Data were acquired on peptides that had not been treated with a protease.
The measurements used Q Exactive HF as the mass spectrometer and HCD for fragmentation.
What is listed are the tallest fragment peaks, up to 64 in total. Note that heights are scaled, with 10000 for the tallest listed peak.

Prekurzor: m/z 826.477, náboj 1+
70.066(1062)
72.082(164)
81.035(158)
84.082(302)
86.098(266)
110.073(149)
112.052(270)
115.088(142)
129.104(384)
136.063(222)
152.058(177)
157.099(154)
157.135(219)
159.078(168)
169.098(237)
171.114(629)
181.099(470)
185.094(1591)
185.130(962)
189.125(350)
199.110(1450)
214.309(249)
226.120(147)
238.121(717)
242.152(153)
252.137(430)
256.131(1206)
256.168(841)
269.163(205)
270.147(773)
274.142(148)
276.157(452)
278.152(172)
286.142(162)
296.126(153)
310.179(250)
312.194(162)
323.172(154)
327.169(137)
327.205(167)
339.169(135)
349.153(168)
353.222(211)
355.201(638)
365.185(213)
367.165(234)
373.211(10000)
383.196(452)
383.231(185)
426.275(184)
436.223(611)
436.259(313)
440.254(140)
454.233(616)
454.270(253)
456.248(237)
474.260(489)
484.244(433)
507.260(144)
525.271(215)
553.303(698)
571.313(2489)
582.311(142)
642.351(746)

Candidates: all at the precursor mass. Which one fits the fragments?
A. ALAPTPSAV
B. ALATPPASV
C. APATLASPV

A, peptide ALAPTPSAV. Tally of matched b and y ions: 10 for A, 7 for B and 3 for C.

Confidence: almost certain, 98%
Marked peaks:
y2: 189.125
y3: 276.157
y4: 373.211
y5: 474.260
y6: 571.313
y7: 642.351
b2: 185.130
b3: 256.168
b4: 353.222
b5: 454.270
y2-H2O: 171.114
y4-H2O: 355.201
y5-H2O: 456.248
y6-H2O: 553.303
b5-H2O: 436.259
a2: 157.135
a5: 426.275
internal-PS-CO: 157.099
internal-SA: 159.078
internal-AP: 169.098
internal-PT-H2O: 181.099
internal-PS: 185.094
internal-PT: 199.110
internal-PSA-H2O: 238.121
internal-APT-H2O: 252.137
internal-PSA: 256.131
internal-APT: 270.147
internal-TPS: 286.142
internal-PTPS: 383.196
internal-LAPT: 383.231
internal-PTPSA: 454.233
immonium P: 70.066
immonium V: 72.082
immonium L/I: 86.098